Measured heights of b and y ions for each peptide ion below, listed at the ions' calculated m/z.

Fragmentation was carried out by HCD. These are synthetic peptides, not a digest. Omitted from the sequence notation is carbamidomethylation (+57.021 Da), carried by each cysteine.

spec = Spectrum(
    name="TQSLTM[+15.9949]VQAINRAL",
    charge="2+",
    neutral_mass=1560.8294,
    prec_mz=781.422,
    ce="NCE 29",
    msms={203.139: (2, "y2"), 230.114: (100, "b2"), 317.146: (48, "b3"), 359.240: (15, "y3"), 430.230: (8, "b4"), 473.283: (68, "y4"), 516.287: (2, "y9++"), 531.277: (7, "b5"), 566.811: (7, "y10++"), 586.367: (35, "y5"), 657.404: (66, "y6"), 666.869: (3, "y12++"), 678.313: (6, "b6"), 680.356: (5, "b12++"), 715.875: (7, "b13++"), 777.381: (7, "b7"), 785.463: (94, "y7"), 884.531: (56, "y8"), 905.440: (5, "b8"), 976.477: (6, "b9"), 1031.567: (45, "y9"), 1089.561: (4, "b10"), 1132.614: (78, "y10"), 1245.698: (21, "y11"), 1332.730: (78, "y12")}
)

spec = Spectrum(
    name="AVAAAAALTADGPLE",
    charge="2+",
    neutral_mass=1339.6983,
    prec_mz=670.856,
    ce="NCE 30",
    msms={148.060: (98, "y1"), 171.113: (60, "b2"), 242.150: (84, "b3"), 261.145: (22, "y2"), 313.187: (57, "b4"), 358.197: (100, "y3"), 384.224: (64, "b5"), 415.219: (65, "y4"), 455.261: (92, "b6"), 526.298: (77, "b7"), 530.246: (39, "y5"), 601.283: (32, "y6"), 639.382: (33, "b8"), 702.330: (52, "y7"), 740.430: (20, "b9"), 811.467: (7, "b10"), 815.415: (26, "y8"), 926.494: (7, "b11"), 957.489: (5, "y10"), 983.516: (28, "b12")}
)

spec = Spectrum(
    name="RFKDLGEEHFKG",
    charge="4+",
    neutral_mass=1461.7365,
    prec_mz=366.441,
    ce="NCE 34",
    msms={204.134: (35, "y2"), 216.640: (1, "b3++"), 244.634: (22, "y4++"), 274.153: (63, "b4++"), 304.177: (100, "b2"), 309.156: (5, "y5++"), 330.695: (8, "b5++"), 351.203: (46, "y3"), 359.206: (4, "b6++"), 371.521: (2, "b9+++"), 373.677: (9, "y6++"), 402.188: (40, "y7++"), 423.727: (5, "b7++"), 432.272: (45, "b3"), 458.730: (6, "y8++"), 488.262: (32, "y4"), 547.299: (56, "b4"), 556.778: (15, "b9++"), 617.304: (15, "y5"), 717.404: (4, "b6"), 746.347: (8, "y6"), 803.368: (46, "y7"), 846.447: (6, "b7"), 975.489: (6, "b8")}
)

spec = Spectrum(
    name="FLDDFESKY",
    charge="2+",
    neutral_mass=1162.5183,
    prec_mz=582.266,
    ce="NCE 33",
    msms={182.081: (9, "y1"), 261.160: (29, "b2"), 310.176: (28, "y2"), 376.187: (9, "b3"), 397.208: (40, "y3"), 491.214: (7, "b4"), 526.251: (13, "y4"), 638.282: (1, "b5"), 673.319: (24, "y5"), 767.325: (1, "b6"), 788.346: (19, "y6"), 903.373: (100, "y7"), 1016.457: (28, "y8")}
)

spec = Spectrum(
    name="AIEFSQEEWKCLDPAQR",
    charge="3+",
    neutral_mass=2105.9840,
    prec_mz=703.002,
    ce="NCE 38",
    msms={175.119: (13, "y1"), 185.128: (17, "b2"), 236.137: (1, "y4++"), 303.178: (2, "y2"), 314.171: (5, "b3"), 374.215: (2, "y3"), 430.208: (1, "y7++"), 471.267: (100, "y4"), 494.256: (2, "y8++"), 586.294: (4, "y5"), 587.295: (2, "y9++"), 651.817: (1, "y10++"), 699.378: (5, "y6"), 716.338: (1, "y11++"), 780.367: (1, "y12++"), 823.883: (1, "y13++"), 859.409: (16, "y7"), 897.417: (1, "y14++"), 987.504: (9, "y8"), 1173.583: (6, "y9"), 1302.626: (3, "y10"), 1431.669: (2, "y11")}
)

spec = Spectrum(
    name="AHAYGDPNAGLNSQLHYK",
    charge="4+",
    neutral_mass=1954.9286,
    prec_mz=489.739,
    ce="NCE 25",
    msms={147.113: (6, "y1"), 209.103: (27, "b2"), 224.121: (2, "y3++"), 280.140: (18, "b3"), 308.130: (3, "b6++"), 310.176: (15, "y2"), 388.208: (4, "y6++"), 413.678: (7, "b8++"), 443.204: (8, "b4"), 445.230: (16, "y7++"), 447.235: (9, "y3"), 447.902: (50, "y12+++"), 449.196: (7, "b9++"), 500.225: (18, "b5"), 501.772: (12, "y8++"), 530.283: (45, "y9++"), 560.319: (15, "y4"), 565.801: (50, "y10++"), 615.252: (100, "b6"), 622.823: (16, "y11++"), 671.349: (15, "y12++"), 688.378: (8, "y5"), 712.305: (10, "b7"), 757.373: (2, "y14++"), 775.410: (19, "y6"), 826.348: (12, "b8"), 889.453: (24, "y7")}
)

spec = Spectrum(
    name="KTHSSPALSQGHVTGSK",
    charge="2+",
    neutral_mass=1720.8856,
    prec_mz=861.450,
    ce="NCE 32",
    msms={291.166: (24, "y3"), 367.209: (25, "b3"), 392.214: (67, "y4"), 454.241: (23, "b4"), 491.282: (20, "y5"), 541.273: (30, "b5"), 616.313: (19, "b12++"), 628.341: (11, "y6"), 665.847: (13, "b13++"), 685.363: (21, "y7"), 716.371: (10, "b14++"), 746.879: (76, "y15++"), 788.397: (23, "b16++"), 797.403: (49, "y16++"), 813.421: (11, "y8"), 822.447: (17, "b8"), 900.453: (40, "y9"), 1013.537: (11, "y10"), 1181.627: (100, "y12"), 1231.618: (8, "b12"), 1268.659: (45, "y13"), 1330.686: (20, "b13"), 1355.691: (50, "y14")}
)

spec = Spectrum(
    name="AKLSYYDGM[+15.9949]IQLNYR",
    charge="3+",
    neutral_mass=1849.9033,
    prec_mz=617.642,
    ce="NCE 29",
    msms={175.119: (10, "y1"), 200.139: (18, "b2"), 313.223: (5, "b3"), 338.182: (24, "y2"), 347.188: (3, "y5++"), 400.255: (5, "b4"), 403.730: (6, "y6++"), 421.208: (1, "b7++"), 449.719: (6, "b8++"), 452.225: (44, "y3"), 477.247: (15, "y7++"), 523.237: (9, "b9++"), 563.319: (6, "b5"), 565.309: (90, "y4"), 644.803: (2, "y10++"), 693.368: (100, "y5"), 726.382: (6, "b6"), 806.452: (46, "y6"), 841.409: (7, "b7"), 898.430: (21, "b8"), 953.487: (4, "y7"), 1010.509: (4, "y8"), 1045.466: (31, "b9"), 1125.536: (5, "y9"), 1158.550: (7, "b10"), 1286.609: (2, "b11"), 1288.599: (1, "y10")}
)

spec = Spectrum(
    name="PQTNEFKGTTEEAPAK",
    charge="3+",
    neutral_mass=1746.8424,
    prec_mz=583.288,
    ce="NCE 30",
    msms={147.113: (28, "y1"), 218.150: (4, "y2"), 226.119: (48, "b2"), 315.203: (45, "y3"), 327.166: (9, "b3"), 373.190: (5, "y7++"), 386.240: (21, "y4"), 423.211: (4, "b7++"), 441.209: (7, "b4"), 451.722: (4, "b8++"), 515.282: (7, "y5"), 516.272: (10, "y10++"), 570.252: (24, "b5"), 589.806: (25, "y11++"), 617.291: (10, "b11++"), 644.325: (12, "y6"), 681.812: (22, "b12++"), 711.349: (22, "y13++"), 717.320: (29, "b6"), 717.331: (29, "b13++"), 745.373: (14, "y7"), 761.873: (100, "y14++"), 801.376: (6, "b15++"), 825.902: (42, "y15++"), 846.420: (13, "y8"), 903.442: (56, "y9"), 1031.537: (9, "y10")}
)

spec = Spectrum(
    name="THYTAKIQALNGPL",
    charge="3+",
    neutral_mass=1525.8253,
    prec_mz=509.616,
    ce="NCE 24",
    msms={132.102: (14, "y1"), 229.155: (33, "y2"), 239.114: (13, "b2"), 286.176: (9, "y3"), 402.177: (4, "b3"), 507.772: (6, "b9++"), 564.314: (11, "b10++"), 574.262: (2, "b5"), 621.336: (9, "b11++"), 649.846: (100, "b12++"), 698.373: (4, "b13++")}
)